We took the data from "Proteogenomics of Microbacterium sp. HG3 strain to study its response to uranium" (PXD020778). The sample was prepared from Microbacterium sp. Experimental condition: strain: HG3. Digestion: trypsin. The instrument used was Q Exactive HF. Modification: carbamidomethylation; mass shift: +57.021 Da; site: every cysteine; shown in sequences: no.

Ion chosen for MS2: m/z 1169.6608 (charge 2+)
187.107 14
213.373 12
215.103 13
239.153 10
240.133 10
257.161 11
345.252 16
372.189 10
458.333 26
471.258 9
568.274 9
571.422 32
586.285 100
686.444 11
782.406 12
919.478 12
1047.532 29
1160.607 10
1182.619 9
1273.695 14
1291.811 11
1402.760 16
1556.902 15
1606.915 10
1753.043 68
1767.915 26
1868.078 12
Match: DVQKDPVHQIIEHIDLLVVK
Certainty: 99%
Alternative assignments: none found
PTMs: none | Error: +0.6 ppm | Share of listed intensity explained: 90% | Backbone bonds with an ion: 13 of 19 | Neutral mass: 2337.307 Da | Order not shown by the fragments: D1-V2, Q3-K4, P6-V7, H13-I14, V18-K20
What each peak is:
mz,ion
586.29,b(5)
1753.04,y(15)
571.42,y(5)
1047.53,b(9)
458.33,y(4)
1767.92,b(15)
345.25,y(3)
1402.76,b(12)
1556.90,y(13)
187.11,a(2)
1273.70,b(11)
215.10,b(2)
782.41,b(7)
1868.08,y(16)
919.48,b(8)
1291.81,y(11)
257.16,internal QK
686.44,y(6)
1160.61,b(10)
372.19,internal QKD
471.26,b(4)
568.27,b(5)-18